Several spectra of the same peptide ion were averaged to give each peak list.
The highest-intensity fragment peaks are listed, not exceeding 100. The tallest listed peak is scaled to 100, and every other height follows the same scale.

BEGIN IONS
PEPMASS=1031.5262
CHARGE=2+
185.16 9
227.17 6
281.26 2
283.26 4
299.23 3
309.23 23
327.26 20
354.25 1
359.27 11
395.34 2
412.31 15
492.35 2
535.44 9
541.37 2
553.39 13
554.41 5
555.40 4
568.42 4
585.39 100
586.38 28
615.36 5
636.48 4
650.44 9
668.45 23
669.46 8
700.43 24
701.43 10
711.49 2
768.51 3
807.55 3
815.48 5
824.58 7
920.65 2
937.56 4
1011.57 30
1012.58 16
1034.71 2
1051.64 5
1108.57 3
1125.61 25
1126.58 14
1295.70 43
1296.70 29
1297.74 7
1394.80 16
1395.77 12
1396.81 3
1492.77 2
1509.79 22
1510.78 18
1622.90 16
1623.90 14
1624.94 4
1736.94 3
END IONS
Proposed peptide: PGATIIDVGINPVDDPESPR
How sure: confident
Modifications: none
Calculated monoisotopic mass: 2061.0378 Da
Fragment assignments:
299.23,a4
309.23,b4-H2O
327.26,b4
359.27,y3
412.31,a5
535.44,b6-H2O
553.39,b6
554.41,b6 isotope
568.42,y5-NH3
585.39,y5
586.38,y5 isotope
650.44,b7-H2O
668.45,b7
669.46,b7 isotope
700.43,y6
701.43,y6 isotope
807.55,b9-NH3
815.48,y7
824.58,b9
937.56,b10
1011.57,y9
1012.58,y9 isotope
1034.71,b11-NH3
1051.64,b11
1108.57,y10-NH3
1125.61,y10
1126.58,y10 isotope
1295.70,y12
1296.70,y12 isotope
1394.80,y13
1395.77,y13 isotope
1492.77,y14-NH3
1509.79,y14
1510.78,y14 isotope
1622.90,y15
1623.90,y15 isotope

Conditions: The origin of the sample is Zea mays. Fragmented using HCD. MS2 resolution: low (0.5 m/z tolerance).